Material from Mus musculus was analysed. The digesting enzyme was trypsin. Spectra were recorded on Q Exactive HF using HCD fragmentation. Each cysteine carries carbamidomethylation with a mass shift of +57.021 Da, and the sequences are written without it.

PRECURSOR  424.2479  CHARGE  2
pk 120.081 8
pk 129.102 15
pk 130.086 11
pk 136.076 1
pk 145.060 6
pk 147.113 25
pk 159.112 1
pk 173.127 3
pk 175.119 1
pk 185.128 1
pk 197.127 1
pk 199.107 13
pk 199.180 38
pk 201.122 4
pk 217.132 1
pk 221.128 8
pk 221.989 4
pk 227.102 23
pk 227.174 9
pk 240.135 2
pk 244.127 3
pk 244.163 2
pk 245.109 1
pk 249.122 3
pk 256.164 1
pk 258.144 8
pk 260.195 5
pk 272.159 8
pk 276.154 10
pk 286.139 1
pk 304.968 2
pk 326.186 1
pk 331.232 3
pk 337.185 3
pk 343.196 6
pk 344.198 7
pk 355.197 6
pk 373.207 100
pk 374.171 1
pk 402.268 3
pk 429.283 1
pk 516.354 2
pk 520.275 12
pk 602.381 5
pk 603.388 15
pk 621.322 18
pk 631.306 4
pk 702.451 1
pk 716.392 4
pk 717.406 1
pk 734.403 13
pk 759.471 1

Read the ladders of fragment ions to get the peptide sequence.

The precursor's neutral mass is 846.481 Da, given m/z 424.2479 and charge 2+.

Start at 19.018 (water plus a proton) and follow the y series from the C-terminus:
y1 147.113: +128.095 = K
y2 276.154: +129.041 = E
y3 373.207: +97.053 = P
y4 520.275: +147.068 = F
y5 621.322: +101.047 = T
y6 734.403: +113.081 = L/I
Final y -> MH+: 113.09 = L/I

It matches ILTFPEK, which is 846.485 Da by calculation. These steps cannot tell L from I.

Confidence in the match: confident
What each peak is: y3 = 373.21; a2 = 199.18; y1 = 147.11; PE internal = 227.10; y5 = 621.32; y1-H2O = 129.10; y6 = 734.40; PE-CO internal = 199.11; y4 = 520.28; y1-NH3 = 130.09; y2 = 276.15; b2 = 227.17; TF-CO internal = 221.13; y2-H2O = 258.14; imm(F) = 120.08; y3-H2O = 355.20; y6-H2O = 716.39; TF internal = 249.12; FPE internal = 374.17
Apparently also in the isolation window: SGVSLAALK/2 at m/z 423.26, with b2 = 145.06; b3 = 244.13; y2 = 260.20; y3 = 331.23; y4 = 402.27; y6 = 602.38